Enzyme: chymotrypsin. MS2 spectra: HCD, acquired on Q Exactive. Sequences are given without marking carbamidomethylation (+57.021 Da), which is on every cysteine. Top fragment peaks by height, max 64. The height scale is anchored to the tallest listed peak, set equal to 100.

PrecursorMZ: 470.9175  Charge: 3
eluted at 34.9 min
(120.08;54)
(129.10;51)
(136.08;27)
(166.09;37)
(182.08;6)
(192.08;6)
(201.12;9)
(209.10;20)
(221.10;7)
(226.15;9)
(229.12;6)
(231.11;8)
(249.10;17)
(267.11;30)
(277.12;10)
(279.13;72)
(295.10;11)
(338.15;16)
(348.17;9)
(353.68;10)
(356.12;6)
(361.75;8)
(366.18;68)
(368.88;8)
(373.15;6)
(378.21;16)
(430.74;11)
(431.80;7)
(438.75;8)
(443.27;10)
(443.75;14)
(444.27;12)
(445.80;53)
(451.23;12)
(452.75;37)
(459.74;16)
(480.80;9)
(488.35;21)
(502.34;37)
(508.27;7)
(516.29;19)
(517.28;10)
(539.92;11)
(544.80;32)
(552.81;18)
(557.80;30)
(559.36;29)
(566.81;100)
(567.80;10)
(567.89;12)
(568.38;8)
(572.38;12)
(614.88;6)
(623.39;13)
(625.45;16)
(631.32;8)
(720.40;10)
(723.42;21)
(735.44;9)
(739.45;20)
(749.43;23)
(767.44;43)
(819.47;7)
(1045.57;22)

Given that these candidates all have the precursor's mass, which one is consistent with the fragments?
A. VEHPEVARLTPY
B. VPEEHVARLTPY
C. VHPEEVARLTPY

Answer: A
Number of matched b and y ions: 10 for A, 7 for B and 7 for C.

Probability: 99%
Annotated peaks:
182.08  y1+
279.13  y2+
720.40  y6+
819.47  y7+
1045.57  y9+
229.12  b2+
366.18  b3+
459.74  b8++
516.29  b9++
566.81  b10++
348.17  b3-H2O+
451.23  b8-NH3++
557.80  b10-H2O++
201.12  a2+
136.08  immonium Y